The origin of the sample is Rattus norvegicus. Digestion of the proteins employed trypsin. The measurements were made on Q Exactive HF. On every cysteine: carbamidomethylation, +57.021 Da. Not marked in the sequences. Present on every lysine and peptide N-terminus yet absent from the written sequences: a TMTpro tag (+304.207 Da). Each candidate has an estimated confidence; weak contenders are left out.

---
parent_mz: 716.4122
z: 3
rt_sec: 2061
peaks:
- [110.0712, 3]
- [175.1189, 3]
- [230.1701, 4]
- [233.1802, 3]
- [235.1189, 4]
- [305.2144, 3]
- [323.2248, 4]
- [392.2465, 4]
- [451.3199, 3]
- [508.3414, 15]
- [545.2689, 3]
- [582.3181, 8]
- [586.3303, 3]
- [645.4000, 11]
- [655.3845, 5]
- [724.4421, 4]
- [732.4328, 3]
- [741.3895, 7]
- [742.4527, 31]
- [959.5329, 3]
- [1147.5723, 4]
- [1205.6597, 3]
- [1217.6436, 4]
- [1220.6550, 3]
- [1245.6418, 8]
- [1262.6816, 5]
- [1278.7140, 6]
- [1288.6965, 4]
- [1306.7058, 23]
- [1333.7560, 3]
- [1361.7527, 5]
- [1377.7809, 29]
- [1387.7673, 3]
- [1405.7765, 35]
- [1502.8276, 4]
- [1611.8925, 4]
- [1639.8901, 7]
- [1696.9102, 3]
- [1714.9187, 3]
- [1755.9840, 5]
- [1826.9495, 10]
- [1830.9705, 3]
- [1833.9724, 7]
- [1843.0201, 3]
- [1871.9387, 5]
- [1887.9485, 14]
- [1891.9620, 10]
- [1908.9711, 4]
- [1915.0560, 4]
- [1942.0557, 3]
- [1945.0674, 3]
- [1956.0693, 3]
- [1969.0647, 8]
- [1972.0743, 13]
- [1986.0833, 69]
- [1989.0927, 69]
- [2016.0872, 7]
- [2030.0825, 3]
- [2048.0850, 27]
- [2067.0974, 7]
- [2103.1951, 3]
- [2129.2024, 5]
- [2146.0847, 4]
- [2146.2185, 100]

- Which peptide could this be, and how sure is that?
  SPSRPFQTTVPHGK
Chance of being right: 99%

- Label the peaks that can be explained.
  110.0712 = Imm-H, 305.2144 = intact tag, 392.2465 = b1+, 451.3199 = y1+, 508.3414 = y2+, 645.4000 = y3+, 724.4421 = y4-H2O+, 732.4328 = b4+, 742.4527 = y4+, 959.5329 = b6-NH3+, 1205.6597 = b8+, 1278.7140 = a9+, 1288.6965 = b9-H2O+, 1306.7058 = b9+, 1377.7809 = a10+, 1387.7673 = b10-H2O+, 1405.7765 = b10+, 1502.8276 = b11+, 1611.8925 = a12+, 1639.8901 = b12+, 1696.9102 = b13+, 1755.9840 = y13+

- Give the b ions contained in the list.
  b1, b4, b8, b9, b10, b11, b12 and b13.